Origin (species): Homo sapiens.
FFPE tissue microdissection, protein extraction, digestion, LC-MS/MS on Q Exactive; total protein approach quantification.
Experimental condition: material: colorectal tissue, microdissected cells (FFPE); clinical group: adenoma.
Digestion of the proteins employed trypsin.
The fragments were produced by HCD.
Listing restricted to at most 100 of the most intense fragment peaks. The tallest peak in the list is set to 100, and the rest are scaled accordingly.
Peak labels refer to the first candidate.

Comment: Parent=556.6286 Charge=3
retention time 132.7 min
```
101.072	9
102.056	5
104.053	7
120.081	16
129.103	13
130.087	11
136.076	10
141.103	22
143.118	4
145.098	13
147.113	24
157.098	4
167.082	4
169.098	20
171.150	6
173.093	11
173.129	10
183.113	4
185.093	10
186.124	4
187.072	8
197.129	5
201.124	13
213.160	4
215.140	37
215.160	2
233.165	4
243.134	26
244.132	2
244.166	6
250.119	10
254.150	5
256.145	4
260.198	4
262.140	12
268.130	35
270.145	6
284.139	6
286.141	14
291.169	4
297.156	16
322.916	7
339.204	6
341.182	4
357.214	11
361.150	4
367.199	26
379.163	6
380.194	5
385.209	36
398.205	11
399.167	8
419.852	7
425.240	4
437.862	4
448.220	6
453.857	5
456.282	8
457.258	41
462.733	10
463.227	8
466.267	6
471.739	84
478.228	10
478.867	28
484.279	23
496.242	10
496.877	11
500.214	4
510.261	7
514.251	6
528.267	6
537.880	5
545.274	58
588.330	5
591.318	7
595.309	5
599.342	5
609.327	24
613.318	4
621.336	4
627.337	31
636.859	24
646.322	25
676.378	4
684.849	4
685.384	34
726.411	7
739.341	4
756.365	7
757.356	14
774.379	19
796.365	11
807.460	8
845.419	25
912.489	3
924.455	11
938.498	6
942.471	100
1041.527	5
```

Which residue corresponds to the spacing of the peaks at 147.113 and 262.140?
For a gap of 115.027, the match is aspartate (D), with residue mass 115.027.

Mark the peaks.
{"147.113": "y_1", "262.140": "y_2", "448.220": "y_3", "545.274": "y_4", "646.322": "y_5", "774.379": "y_6", "845.419": "y_7", "942.471": "y_8", "471.739": "y_8++", "621.336": "y_11++", "243.134": "b_2", "528.267": "b_5", "627.337": "b_6", "726.411": "b_7", "129.103": "y_1-H2O", "130.087": "y_1-NH3", "244.132": "y_2-H2O", "756.365": "y_6-H2O", "757.356": "y_6-NH3", "924.455": "y_8-H2O", "462.733": "y_8-H2O++", "463.227": "y_8-NH3++", "510.261": "b_5-H2O", "609.327": "b_6-H2O", "215.140": "a_2", "599.342": "a_6", "141.103": "internal PA-CO", "157.098": "internal PS-CO", "167.082": "internal PS-H2O", "169.098": "internal PA", "173.129": "internal TV-CO", "183.113": "internal TV-H2O", "185.093": "internal PS", "197.129": "internal VP", "201.124": "internal TV", "256.145": "internal PW-CO", "268.130": "internal PST-H2O", "284.139": "internal PW", "286.141": "internal PST", "297.156": "internal PAQ", "385.209": "internal PSTV", "398.205": "internal PAQT", "399.167": "internal PWD", "484.279": "internal PSTVV", "500.214": "internal TPWD", "101.072": "Q immonium", "102.056": "E immonium"}

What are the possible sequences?
IEPSTVVPAQTPWDK
ID confidence: confident
Also possible: -